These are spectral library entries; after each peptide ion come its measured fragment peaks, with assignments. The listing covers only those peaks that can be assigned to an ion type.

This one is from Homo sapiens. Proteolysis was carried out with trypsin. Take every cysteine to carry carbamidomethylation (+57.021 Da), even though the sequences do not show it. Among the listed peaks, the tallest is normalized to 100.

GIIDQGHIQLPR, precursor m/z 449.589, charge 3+
peak(101.07, 6) "imm. Q"
peak(110.07, 12) "imm. H"
peak(143.12, 100) "a2"
peak(167.09, 4) "internal-GH-CO"
peak(171.11, 14) "b2"
peak(175.12, 6) "y1"
peak(195.09, 6) "internal-GH"
peak(201.12, 6) "internal-ID-CO"
peak(229.12, 5) "internal-ID"
peak(244.09, 5) "internal-DQ"
peak(255.14, 8) "y2-NH3"
peak(272.17, 22) "y2"
peak(382.23, 17) "y6++"
peak(385.26, 13) "y3"
peak(410.74, 11) "y7++"
peak(438.17, 6) "internal-DQGH"
peak(466.26, 20) "y8-NH3++"
peak(474.77, 10) "y8++"
peak(513.31, 34) "y4"
peak(532.29, 36) "y9++"
peak(588.83, 16) "y10++"
peak(626.40, 42) "y5"
peak(763.45, 14) "y6"
peak(820.47, 24) "y7"
peak(948.53, 4) "y8"
How sure: very high, 99%

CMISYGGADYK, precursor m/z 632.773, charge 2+
peak(129.07, 11) "internal-GA"
peak(129.10, 25) "y1-H2O"
peak(130.09, 17) "y1-NH3"
peak(136.08, 25) "imm. Y"
peak(147.11, 16) "y1"
peak(201.12, 17) "internal-IS"
peak(264.08, 99) "a2"
peak(292.08, 100) "b2"
peak(301.11, 11) "internal-GGAD"
peak(310.18, 43) "y2"
peak(405.16, 13) "b3"
peak(425.20, 12) "y3"
peak(553.27, 11) "y5"
peak(610.28, 39) "y6"
peak(773.34, 26) "y7"
peak(860.38, 92) "y8"
peak(955.46, 11) "y9-H2O"
peak(973.46, 67) "y9"
How sure: very high, 99%